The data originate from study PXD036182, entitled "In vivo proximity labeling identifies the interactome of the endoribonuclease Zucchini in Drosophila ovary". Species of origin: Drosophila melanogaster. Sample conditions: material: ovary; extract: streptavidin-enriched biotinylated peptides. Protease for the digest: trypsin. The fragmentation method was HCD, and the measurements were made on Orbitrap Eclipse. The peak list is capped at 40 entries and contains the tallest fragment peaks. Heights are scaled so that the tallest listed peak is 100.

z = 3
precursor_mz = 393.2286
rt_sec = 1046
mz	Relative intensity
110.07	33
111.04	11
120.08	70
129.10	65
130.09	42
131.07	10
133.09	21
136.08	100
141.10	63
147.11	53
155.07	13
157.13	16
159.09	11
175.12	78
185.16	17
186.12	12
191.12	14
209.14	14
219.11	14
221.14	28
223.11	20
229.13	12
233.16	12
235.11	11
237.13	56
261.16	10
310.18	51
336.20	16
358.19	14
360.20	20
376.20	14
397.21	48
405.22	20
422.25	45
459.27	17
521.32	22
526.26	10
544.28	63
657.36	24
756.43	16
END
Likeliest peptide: (+57.02)-KVHVIFSYK, 65%; K(+57.02)VHVIFSYK, 20%
The peaks do not settle the modification site.
Species: Drosophila melanogaster
Observed mass: 1176.664 Da
Assignments for the first candidate: 110.07 [immonium H], 120.08 [immonium F], 129.10 [y1-H2O], 130.09 [y1-NH3], 136.08 [immonium Y], 147.11 [y1], 186.12 [b1], 209.14 [internal VH-CO], 235.11 [internal FS], 237.13 [internal VH], 261.16 [b4^2], 310.18 [y2], 336.20 [internal VHV], 397.21 [y3], 405.22 [b3-NH3], 422.25 [b3], 521.32 [b4], 526.26 [y4-H2O], 544.28 [y4], 657.36 [y5], 756.43 [y6]